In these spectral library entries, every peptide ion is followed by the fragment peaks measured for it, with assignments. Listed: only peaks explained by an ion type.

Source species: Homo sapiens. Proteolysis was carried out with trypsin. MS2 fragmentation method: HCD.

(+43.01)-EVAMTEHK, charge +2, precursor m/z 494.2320
(110.07) 13 "immonium H"
(129.10) 10 "y1-H2O"
(130.09) 5 "y1-NH3"
(145.06) 31 "a1"
(147.11) 8 "y1"
(173.06) 100 "b1"
(249.10) 4 "EH-H2O internal"
(266.16) 20 "y2-H2O"
(267.11) 8 "EH internal"
(272.12) 32 "b2"
(284.17) 47 "y2"
(343.16) 9 "b3"
(358.67) 5 "y6++"
(368.16) 9 "TEH internal"
(395.20) 8 "y3-H2O"
(413.21) 9 "y3"
(496.25) 5 "y4-H2O"
(499.20) 6 "MTEH internal"
(514.26) 29 "y4"
(627.29) 6 "y5-H2O"
(645.30) 35 "y5"
(698.33) 8 "y6-H2O"
(716.34) 62 "y6"
(815.41) 19 "y7"
Posterior probability: 99%

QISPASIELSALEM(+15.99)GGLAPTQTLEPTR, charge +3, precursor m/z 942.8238
(199.11) 3 "PT internal"
(214.15) 7 "a2"
(228.13) 4 "GGL internal"
(242.15) 5 "b2"
(329.18) 4 "b3"
(373.22) 37 "y3"
(497.27) 3 "b5"
(502.26) 7 "y4"
(521.78) 23 "y9++"
(557.30) 6 "y10++"
(615.34) 4 "y5"
(697.38) 6 "b7"
(698.37) 4 "y6-H2O"
(716.40) 4 "y6"
(826.42) 5 "b8"
(844.45) 5 "y7"
(1042.55) 100 "y9"
(1080.57) 4 "b11-NH3"
(1113.59) 40 "y10"
(1283.71) 7 "y12"
(1340.70) 7 "y13"
(1600.77) 5 "b16"
Posterior probability: 99%

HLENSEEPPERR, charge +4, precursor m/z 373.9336
(110.07) 7 "immonium H"
(175.12) 7 "y1"
(218.80) 5 "y5+++"
(223.16) 6 "a2"
(251.15) 21 "b2"
(279.16) 14 "y4++"
(282.13) 4 "b5-H2O++"
(319.18) 6 "y5-NH3++"
(327.69) 100 "y5++"
(331.22) 5 "y2"
(346.65) 4 "b6-H2O++"
(362.18) 11 "b3-H2O"
(369.43) 9 "prec-H2O++++"
(369.68) 11 "prec-NH3++++"
(380.19) 9 "b3"
(383.20) 27 "y6-H2O++"
(392.21) 39 "y6++"
(447.73) 16 "y7-H2O++"
(456.73) 23 "y7++"
(494.24) 19 "b4"
(500.25) 11 "y8++"
(540.29) 4 "y4-NH3"
(557.32) 5 "y4"
(563.26) 7 "b5-H2O"
(581.27) 13 "b5"
(693.29) 8 "b6-NH3"
Posterior probability: 99%

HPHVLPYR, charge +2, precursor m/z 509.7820
(72.08) 14 "immonium V"
(86.10) 13 "immonium L/I"
(110.07) 51 "immonium H"
(175.12) 25 "y1"
(235.12) 100 "b2"
(237.13) 8 "HV internal"
(354.17) 27 "b3-H2O"
(392.73) 23 "y6++"
(418.21) 6 "y3-NH3"
(435.23) 8 "y3"
(441.25) 17 "y7++"
(500.78) 75 "prec-H2O++"
(548.32) 15 "y4"
(647.39) 31 "y5"
(784.44) 29 "y6"
(881.50) 7 "y7"
Posterior probability: 99%

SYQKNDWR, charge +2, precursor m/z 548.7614
(101.07) 27 "immonium Q"
(136.08) 19 "immonium Y"
(175.12) 26 "y1"
(223.11) 90 "a2"
(251.10) 16 "b2"
(361.20) 100 "y2"
(379.16) 6 "b3"
(414.71) 13 "y6-H2O++"
(415.20) 15 "y6-NH3++"
(423.72) 6 "y6++"
(505.25) 7 "y7++"
(540.25) 8 "prec-NH3++"
(590.27) 25 "y4"
(718.36) 47 "y5"
(736.33) 21 "b6"
(828.41) 6 "y6-H2O"
(829.40) 14 "y6-NH3"
(846.42) 35 "y6"
Posterior probability: 99%